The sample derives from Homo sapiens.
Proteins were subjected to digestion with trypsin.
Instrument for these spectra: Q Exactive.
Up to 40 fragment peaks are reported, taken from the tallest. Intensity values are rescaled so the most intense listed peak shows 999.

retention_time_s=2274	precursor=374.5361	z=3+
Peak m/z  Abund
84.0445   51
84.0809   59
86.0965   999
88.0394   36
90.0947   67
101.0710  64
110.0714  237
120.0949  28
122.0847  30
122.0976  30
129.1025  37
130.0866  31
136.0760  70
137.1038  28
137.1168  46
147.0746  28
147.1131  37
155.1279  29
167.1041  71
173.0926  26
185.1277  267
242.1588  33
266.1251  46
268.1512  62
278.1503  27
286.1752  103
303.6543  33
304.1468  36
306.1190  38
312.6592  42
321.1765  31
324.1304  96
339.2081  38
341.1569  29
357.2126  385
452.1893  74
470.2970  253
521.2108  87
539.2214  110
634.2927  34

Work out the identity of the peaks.
185.1277 (y1+) | 286.1752 (y2+) | 357.2126 (y3+) | 470.2970 (y4+) | 324.1304 (b3+) | 452.1893 (b4+) | 539.2214 (b5+) | 306.1190 (b3-H2O+) | 521.2108 (b5-H2O+) | 634.2927 (b6-H2O+) | 88.0394 (a1+) | 173.0926 (int(AT)) | 266.1251 (int(HQ)) | 84.0445 (Imm-Q-NH3) | 86.0965 (Imm-L/I) | 101.0710 (Imm-Q) | 110.0714 (Imm-H)

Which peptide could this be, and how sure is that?
1. DAHQSLLATR[Label:13C(6)15N(4)]	confident, 99%

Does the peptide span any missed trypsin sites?
No missed sites.